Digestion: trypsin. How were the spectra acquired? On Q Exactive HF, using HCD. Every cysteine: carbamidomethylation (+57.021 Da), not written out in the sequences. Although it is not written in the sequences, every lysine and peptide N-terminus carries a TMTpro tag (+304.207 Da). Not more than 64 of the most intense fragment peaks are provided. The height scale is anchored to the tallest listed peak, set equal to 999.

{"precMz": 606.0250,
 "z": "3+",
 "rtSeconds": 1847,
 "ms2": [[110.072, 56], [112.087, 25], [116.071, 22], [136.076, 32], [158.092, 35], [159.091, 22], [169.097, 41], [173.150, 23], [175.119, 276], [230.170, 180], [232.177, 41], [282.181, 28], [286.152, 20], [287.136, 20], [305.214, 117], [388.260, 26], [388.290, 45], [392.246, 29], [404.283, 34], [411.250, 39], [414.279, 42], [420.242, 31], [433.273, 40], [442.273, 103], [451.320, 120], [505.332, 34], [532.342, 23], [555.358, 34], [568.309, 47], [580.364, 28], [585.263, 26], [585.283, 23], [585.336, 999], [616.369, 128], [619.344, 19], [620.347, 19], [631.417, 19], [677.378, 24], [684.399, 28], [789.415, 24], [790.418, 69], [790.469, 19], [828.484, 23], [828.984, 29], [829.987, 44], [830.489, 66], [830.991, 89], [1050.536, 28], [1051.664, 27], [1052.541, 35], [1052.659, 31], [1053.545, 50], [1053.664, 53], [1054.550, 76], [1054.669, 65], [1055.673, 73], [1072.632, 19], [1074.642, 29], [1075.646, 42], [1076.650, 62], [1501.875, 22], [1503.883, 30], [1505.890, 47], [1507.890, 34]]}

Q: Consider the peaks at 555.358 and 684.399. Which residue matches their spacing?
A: Gap 129.041: glutamate (E), residue mass 129.043.

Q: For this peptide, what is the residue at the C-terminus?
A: Residue: arginine (R).

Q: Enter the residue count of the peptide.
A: A total of 10 residues.

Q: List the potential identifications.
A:
  HIEKDPALER - high, 99%

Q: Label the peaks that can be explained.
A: 175.119 y1 | 585.336 y5 | 442.273 b1 | 555.358 b2 | 684.399 b3 | 616.369 b5++ | 158.092 y1-NH3 | 286.152 y2-H2O | 287.136 y2-NH3 | 568.309 y5-NH3 | 414.279 a1 | 169.097 internal PA | 282.181 internal PAL | 677.378 internal EKD | 790.469 internal IEKD | 110.072 H immonium | 112.087 R-NH3 immonium | 305.214 cleaved tag

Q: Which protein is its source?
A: Chaperone protein ClpC1, chloroplastic (CLPC1, Q9FI56), residues 417 to 426; it is shared, with other genes numbering 4.

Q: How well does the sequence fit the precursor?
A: m/z calculated: 606.0239. Resulting error: +1.8 ppm.

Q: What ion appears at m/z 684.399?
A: The peak at m/z 684.399 belongs to b3, i.e. the first 3 residues (HIE), charge 1+.

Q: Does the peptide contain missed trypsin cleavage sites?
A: 1, after K4.